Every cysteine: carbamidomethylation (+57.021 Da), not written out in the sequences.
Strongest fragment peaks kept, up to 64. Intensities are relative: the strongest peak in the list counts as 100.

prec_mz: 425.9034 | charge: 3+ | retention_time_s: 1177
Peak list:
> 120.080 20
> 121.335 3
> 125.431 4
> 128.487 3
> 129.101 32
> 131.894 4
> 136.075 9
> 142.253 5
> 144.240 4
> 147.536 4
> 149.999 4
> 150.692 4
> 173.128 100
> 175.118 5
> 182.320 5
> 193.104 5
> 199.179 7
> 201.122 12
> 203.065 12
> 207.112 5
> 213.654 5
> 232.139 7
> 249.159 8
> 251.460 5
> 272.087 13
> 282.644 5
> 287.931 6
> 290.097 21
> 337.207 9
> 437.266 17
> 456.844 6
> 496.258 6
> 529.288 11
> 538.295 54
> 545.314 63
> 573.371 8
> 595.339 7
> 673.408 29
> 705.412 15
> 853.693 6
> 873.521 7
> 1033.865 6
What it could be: {"SLSDSLKGKQGR": "almost certain"}
Molecular formula: C52H94N18O19
Calculated mass: 1274.6943 Da
Matched intensity: 64%
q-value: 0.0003
Source protein: DNA-directed RNA polymerase subunit beta' (rpoC, A5FIJ4)
Position in protein: 347-358
Organism: Flavobacterium johnsoniae
Neutral mass: 1274.688 Da
Residues whose order the peaks leave open: S1-L2, S3-D4, S5-L6, G8-Q10
What each peak is: 173.128: a2 | 175.118: y1 | 201.122: b2 | 203.065: internal SD | 232.139: y2 | 272.087: internal SDS-H2O | 290.097: internal SDS | 337.207: y6++ | 437.266: y8++ | 529.288: y10-H2O++ | 538.295: y10++ | 545.314: y5 | 673.408: y6 | 873.521: y8

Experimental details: The specimen is from Flavobacterium johnsoniae UW101. Sample conditions: strain: UW101; material: soluble fraction; extract: SDS-PAGE gel bands, trypsin digest. Digest: trypsin. The experiment used Orbitrap Fusion Lumos as its mass spectrometer.